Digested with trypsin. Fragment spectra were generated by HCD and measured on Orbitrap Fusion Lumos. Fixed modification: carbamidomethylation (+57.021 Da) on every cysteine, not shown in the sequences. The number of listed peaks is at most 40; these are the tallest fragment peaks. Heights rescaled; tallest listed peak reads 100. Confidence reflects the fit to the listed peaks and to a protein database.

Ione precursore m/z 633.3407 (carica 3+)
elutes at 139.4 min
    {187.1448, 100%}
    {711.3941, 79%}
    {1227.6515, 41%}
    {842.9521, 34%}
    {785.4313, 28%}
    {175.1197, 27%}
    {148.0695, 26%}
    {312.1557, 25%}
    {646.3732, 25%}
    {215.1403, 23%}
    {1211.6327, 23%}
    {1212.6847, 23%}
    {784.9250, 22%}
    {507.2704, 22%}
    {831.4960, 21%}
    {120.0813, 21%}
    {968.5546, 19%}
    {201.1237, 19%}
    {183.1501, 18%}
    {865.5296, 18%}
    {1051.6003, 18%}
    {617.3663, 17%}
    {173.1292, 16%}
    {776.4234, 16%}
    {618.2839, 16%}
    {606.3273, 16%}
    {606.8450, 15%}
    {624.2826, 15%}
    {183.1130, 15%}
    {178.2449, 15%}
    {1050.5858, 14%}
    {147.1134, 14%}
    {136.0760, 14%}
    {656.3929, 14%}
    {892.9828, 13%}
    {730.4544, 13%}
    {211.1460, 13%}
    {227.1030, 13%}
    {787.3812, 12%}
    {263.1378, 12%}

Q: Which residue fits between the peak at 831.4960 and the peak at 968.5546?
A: Subtraction gives 137.0586, which matches the residue mass of histidine (H) (137.0589).

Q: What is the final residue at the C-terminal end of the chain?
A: Arginine (R).

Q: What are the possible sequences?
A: LSEFPINEHTISELIR (firm, 99%)

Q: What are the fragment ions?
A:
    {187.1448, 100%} none
    {711.3941, 79%} y12²⁺
    {1227.6515, 41%} none
    {842.9521, 34%} none
    {785.4313, 28%} y13²⁺ M+1
    {175.1197, 27%} y1
    {148.0695, 26%} none
    {312.1557, 25%} b3-H2O
    {646.3732, 25%} none
    {215.1403, 23%} none
    {1211.6327, 23%} y10
    {1212.6847, 23%} none
    {784.9250, 22%} y13²⁺
    {507.2704, 22%} none
    {831.4960, 21%} y7
    {120.0813, 21%} immonium F
    {968.5546, 19%} y8
    {201.1237, 19%} b2
    {183.1501, 18%} none
    {865.5296, 18%} none
    {1051.6003, 18%} none
    {617.3663, 17%} y5
    {173.1292, 16%} a2
    {776.4234, 16%} y13-NH3²⁺
    {618.2839, 16%} none
    {606.3273, 16%} y10²⁺
    {606.8450, 15%} none
    {624.2826, 15%} none
    {183.1130, 15%} b2-H2O
    {178.2449, 15%} none
    {1050.5858, 14%} none
    {147.1134, 14%} none
    {136.0760, 14%} none
    {656.3929, 14%} none
    {892.9828, 13%} none
    {730.4544, 13%} y6
    {211.1460, 13%} none
    {227.1030, 13%} none
    {787.3812, 12%} none
    {263.1378, 12%} none

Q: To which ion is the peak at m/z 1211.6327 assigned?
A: Peak m/z 1211.6327 -> y10: the last 10 residues (NEHTISELIR), charge 1+.